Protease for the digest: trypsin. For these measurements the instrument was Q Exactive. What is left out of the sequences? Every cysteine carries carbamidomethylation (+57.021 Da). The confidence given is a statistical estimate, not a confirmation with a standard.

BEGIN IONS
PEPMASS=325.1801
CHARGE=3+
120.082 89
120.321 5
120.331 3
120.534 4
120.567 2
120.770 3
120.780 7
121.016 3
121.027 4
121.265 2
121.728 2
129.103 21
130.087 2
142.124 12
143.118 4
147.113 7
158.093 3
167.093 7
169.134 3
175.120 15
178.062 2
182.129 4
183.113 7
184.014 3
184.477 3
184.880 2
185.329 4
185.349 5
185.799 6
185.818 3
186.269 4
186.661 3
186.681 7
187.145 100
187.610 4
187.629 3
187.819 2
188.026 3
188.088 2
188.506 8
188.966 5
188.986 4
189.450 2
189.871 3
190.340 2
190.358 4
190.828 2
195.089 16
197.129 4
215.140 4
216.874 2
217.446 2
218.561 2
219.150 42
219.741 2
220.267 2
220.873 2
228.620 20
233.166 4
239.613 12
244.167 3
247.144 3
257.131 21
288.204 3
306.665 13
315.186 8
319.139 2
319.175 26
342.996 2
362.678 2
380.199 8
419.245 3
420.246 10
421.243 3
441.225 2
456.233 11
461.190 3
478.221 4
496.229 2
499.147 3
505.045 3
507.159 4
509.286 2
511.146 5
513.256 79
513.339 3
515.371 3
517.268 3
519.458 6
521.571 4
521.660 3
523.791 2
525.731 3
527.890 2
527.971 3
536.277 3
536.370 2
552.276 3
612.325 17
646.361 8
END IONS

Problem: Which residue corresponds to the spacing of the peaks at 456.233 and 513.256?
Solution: The separation is 57.023, consistent with glycine (G) at residue mass 57.021.

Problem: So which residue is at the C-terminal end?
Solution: R = arginine.

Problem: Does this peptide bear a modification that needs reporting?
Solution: No modifications to list.

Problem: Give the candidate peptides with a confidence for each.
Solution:
  TIFVGHGSR	near certain

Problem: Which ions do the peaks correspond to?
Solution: 175.120 = y1, 319.175 = y3, 456.233 = y4, 228.620 = y4^2, 513.256 = y5, 257.131 = y5^2, 612.325 = y6, 306.665 = y6^2, 380.199 = y7^2, 215.140 = b2, 158.093 = y1-NH3, 496.229 = y5-NH3, 197.129 = b2-H2O, 187.145 = a2, 167.093 = GH-CO internal, 195.089 = GH internal, 219.150 = FV-CO internal, 247.144 = FV internal, 441.225 = FVGH internal, 120.082 = imm F

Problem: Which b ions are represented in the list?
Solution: b2.

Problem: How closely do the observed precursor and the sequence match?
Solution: m/z (calc) = 325.1786; error = +4.5 ppm.

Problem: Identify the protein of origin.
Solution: Uncharacterized protein (AXX17_At4g34080, A0A178UYH6), residues 402 to 410; number of other genes with the same peptide: 5.